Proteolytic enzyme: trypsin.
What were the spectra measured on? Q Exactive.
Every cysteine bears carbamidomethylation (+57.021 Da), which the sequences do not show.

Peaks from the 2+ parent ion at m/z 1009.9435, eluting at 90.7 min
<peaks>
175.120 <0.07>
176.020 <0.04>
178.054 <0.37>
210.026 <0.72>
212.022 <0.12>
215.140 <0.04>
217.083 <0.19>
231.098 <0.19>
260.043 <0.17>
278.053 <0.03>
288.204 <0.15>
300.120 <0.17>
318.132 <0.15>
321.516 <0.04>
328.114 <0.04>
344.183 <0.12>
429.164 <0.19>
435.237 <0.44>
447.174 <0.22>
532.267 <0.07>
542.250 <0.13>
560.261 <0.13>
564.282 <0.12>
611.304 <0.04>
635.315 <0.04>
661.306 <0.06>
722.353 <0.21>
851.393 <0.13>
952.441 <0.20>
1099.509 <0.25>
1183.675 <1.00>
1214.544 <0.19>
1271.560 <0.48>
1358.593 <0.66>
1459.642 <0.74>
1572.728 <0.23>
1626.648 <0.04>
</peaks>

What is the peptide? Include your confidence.
#1 TDTELTSGDFTESAEPYR (99%)

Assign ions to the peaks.
- 1459.642: y13
- 1358.593: y12
- 1271.560: y11
- 435.237: y3
- 1099.509: y9
- 1572.728: y14
- 447.174: b4
- 722.353: y6
- 952.441: y8
- 217.083: b2
- 231.098: TE internal
- 429.164: b4-H2O
- 1214.544: y10
- 300.120: b3-H2O
- 318.132: b3
- 851.393: y7
- 542.250: b5-H2O
- 560.261: b5
- 564.282: y4
- 344.183: TEL internal
- 175.120: y1
- 532.267: a5
- 661.306: b6
- 215.140: LT internal
- 635.315: y5